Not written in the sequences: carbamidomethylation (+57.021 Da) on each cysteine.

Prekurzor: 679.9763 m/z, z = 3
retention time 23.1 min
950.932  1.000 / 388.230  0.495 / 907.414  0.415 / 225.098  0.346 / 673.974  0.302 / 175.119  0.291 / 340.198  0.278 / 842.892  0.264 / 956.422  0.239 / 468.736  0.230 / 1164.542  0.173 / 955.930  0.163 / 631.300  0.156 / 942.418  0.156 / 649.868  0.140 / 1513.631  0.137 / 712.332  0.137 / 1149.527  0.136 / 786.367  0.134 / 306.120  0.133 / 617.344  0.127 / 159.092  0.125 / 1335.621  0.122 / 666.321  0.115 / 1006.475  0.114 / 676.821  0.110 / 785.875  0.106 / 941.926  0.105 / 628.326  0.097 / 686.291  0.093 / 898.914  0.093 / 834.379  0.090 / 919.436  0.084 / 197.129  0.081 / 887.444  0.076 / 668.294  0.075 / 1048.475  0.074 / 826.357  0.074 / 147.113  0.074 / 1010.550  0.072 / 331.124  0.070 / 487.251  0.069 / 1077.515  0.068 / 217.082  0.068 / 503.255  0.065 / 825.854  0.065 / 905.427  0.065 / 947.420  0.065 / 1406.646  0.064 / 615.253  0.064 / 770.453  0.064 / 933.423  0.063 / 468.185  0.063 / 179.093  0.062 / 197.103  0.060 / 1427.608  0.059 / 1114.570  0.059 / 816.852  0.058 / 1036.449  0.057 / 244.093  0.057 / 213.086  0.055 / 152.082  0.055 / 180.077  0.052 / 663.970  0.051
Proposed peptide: HSENFAWTENRYDVNR (0.99)
Mass error: -0.9 ppm
Explained intensity: 63%
Backbone bonds with an ion: 11 of 15
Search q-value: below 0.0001
Protein: Vasculin (GPBP1, Q86WP2)
Position in protein: 29-44
Precursor neutral mass: 2036.907 Da
Stretches of unproven order: W7-E9, N10-R11, V14-N15
Fragment annotation:
- 159.092: immonium W
- 175.119: y1
- 197.103: a2
- 217.082: SE internal
- 225.098: b2
- 244.093: EN internal
- 331.124: SEN internal
- 388.230: y3
- 468.185: b4
- 468.736: y7++
- 503.255: y4
- 615.253: b5
- 666.321: y5
- 673.974: precursor-H2O+++
- 676.821: y10++
- 686.291: b6
- 712.332: y11++
- 785.875: y12++
- 816.852: b13-H2O++
- 825.854: b13++
- 826.357: b13++ iso1
- 834.379: y13-NH3++
- 842.892: y13++
- 907.414: y14++
- 919.436: y7-NH3
- 941.926: y15-H2O++
- 942.418: y15-NH3++
- 950.932: y15++
- 1048.475: y8-NH3
- 1149.527: y9-NH3
- 1335.621: y10-NH3
- 1406.646: y11-NH3

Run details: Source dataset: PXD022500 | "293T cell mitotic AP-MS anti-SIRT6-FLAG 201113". Material from Homo sapiens was analysed. Sample details: strain: HEK293T; material: cells; treatment: paclitaxel (mitotic arrest); time: mitosis; medium: DMEM with 10% fetal bovine serum; extract: anti-FLAG immunoprecipitation, in-gel digest. Protease used: trypsin. The mass spectrometer used was Q Exactive HF, with HCD as the fragmentation method.